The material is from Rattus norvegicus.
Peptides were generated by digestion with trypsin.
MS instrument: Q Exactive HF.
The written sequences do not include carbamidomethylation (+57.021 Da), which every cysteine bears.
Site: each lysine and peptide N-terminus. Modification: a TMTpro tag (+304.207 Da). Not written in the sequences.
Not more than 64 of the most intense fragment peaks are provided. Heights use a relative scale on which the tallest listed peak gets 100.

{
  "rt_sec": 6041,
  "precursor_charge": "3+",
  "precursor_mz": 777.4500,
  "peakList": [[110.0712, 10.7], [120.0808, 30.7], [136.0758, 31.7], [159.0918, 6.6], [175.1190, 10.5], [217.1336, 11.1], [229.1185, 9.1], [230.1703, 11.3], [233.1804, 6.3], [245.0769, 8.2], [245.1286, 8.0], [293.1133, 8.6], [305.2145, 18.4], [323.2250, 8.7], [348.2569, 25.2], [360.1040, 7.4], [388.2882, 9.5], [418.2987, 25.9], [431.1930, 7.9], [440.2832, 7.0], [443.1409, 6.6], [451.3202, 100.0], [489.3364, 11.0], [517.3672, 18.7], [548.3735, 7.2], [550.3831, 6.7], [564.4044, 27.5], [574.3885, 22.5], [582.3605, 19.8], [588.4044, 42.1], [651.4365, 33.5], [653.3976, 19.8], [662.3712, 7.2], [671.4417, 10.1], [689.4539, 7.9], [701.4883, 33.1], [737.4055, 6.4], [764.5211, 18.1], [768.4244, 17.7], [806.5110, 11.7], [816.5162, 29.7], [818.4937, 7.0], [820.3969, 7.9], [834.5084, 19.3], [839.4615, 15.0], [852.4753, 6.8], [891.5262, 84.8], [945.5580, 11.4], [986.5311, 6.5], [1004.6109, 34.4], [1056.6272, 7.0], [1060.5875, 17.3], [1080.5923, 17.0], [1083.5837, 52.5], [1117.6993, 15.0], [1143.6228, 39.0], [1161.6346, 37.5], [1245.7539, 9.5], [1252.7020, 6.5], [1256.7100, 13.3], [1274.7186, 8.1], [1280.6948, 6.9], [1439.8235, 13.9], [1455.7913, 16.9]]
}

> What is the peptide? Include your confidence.
#1 ALVIDEDTLYELSLK (firm, 98%)

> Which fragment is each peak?
immonium Y (136.0758); internal-ID (229.1185); internal-DE (245.0769); internal-YE (293.1133); whole tag (305.2145); a(1) (348.2569); internal-DED (360.1040); y(1) (451.3202); b(2) (489.3364); y(2) (564.4044); b(3) (588.4044); y(3) (651.4365); b(4) (701.4883); y(4) (764.5211); b(5) (816.5162); b(6) (945.5580); y(6) (1056.6272); b(7) (1060.5875); b(8)-H2O (1143.6228); b(8) (1161.6346); b(9)-H2O (1256.7100); b(9) (1274.7186)

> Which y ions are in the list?
y1, y2, y3, y4 and y6.

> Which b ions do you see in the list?
b2, b3, b4, b5, b6, b7, b8 and b9.

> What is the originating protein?
Ras-specific guanine nucleotide-releasing factor 2 (Rasgrf2, Q99JE4), residues 1169 to 1183 (other genes whose proteins hold it: 1).